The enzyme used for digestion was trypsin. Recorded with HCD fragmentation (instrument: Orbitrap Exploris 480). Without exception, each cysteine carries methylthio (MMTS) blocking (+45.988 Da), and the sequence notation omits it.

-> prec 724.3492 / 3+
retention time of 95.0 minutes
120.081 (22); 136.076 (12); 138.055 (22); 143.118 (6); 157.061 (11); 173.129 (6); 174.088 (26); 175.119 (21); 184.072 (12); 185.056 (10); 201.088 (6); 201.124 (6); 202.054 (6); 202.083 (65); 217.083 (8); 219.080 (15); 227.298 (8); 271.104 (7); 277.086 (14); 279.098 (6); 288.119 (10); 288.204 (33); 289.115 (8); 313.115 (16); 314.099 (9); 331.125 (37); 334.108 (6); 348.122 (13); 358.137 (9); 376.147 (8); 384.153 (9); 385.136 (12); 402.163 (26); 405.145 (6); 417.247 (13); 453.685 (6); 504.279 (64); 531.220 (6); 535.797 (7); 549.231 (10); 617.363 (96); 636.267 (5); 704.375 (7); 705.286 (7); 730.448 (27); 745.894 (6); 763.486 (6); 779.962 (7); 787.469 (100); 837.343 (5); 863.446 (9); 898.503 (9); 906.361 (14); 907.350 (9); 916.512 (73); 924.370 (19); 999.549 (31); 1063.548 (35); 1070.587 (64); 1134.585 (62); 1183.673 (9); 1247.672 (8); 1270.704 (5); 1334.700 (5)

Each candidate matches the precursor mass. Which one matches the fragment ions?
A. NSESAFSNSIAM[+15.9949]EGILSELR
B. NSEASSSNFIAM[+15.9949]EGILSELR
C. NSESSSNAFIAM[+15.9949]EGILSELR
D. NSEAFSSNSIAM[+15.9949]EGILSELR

D: NSEAFSSNSIAM[+15.9949]EGILSELR.

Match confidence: 99%
Ions assigned: 120.081 immonium F, 173.129 internal-SI-CO, 174.088 a2, 175.119 y1, 184.072 b2-H2O, 185.056 b2-NH3, 201.088 internal-EA, 201.124 internal-SI, 202.083 b2, 217.083 internal-SE, 219.080 internal-AM[+15.9949], 271.104 internal-SSN-H2O, 277.086 internal-M[+15.9949]E, 288.119 internal-SEA, 288.204 y2, 289.115 internal-SSN, 313.115 b3-H2O, 314.099 b3-NH3, 331.125 b3, 334.108 internal-M[+15.9949]EG, 348.122 internal-AM[+15.9949]E, 376.147 internal-SSNS, 384.153 b4-H2O, 385.136 b4-NH3, 402.163 b4, 405.145 internal-AM[+15.9949]EG, 417.247 y3, 504.279 y4, 531.220 b5-H2O, 549.231 b5, 617.363 y5, 636.267 b6, 705.286 b7-H2O, 730.448 y6, 787.469 y7, 837.343 b8, 898.503 y8-H2O, 906.361 b9-H2O, 907.350 b9-NH3, 916.512 y8, 924.370 b9, 999.549 y9-CH4SO, 1063.548 y9, 1070.587 y10-CH4SO, 1134.585 y10, 1183.673 y11-CH4SO, 1247.672 y11, 1270.704 y12-CH4SO, 1334.700 y12